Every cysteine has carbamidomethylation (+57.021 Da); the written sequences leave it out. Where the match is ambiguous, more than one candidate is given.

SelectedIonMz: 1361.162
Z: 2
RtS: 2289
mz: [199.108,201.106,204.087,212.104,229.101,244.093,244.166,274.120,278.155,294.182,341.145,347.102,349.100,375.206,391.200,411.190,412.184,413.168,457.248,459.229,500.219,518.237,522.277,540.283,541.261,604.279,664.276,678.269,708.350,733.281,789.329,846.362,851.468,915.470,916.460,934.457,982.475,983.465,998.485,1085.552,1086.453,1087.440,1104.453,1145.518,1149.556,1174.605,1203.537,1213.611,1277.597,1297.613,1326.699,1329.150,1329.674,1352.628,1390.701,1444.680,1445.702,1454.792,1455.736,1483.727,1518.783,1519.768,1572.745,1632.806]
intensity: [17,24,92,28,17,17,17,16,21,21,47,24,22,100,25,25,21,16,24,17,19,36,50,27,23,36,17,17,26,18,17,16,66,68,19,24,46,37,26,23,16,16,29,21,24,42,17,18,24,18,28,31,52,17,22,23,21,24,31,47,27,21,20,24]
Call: MDATANELEEVKIQSFPTIM(ox)YFK
Conf.: high, 99%
Close rivals: nothing close
Modified residues: oxidation on M20; Theoretical neutral mass: 2720.3077 Da; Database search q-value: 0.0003; Taxon: Trichuris suis; Observed mass: 2720.309 Da
Fragment matches: y2 294.182, y3 457.248, internal PTIM(ox) 459.229, y4-CH4SO 540.283, y4 604.279, b7 733.281, b8 846.362, y7-CH4SO 851.468, y7 915.470, b10-H2O 1086.453, b10-NH3 1087.440, b10 1104.453, y9 1149.556, b11 1203.537, p-NH3(2+) 1352.628, y11 1390.701, b13 1444.680, y12 1518.783, b14 1572.745

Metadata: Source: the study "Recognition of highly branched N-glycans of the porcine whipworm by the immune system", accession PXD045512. Source organism: Trichuris suis. Digestion enzyme: trypsin. Instrument of acquisition: Q Exactive.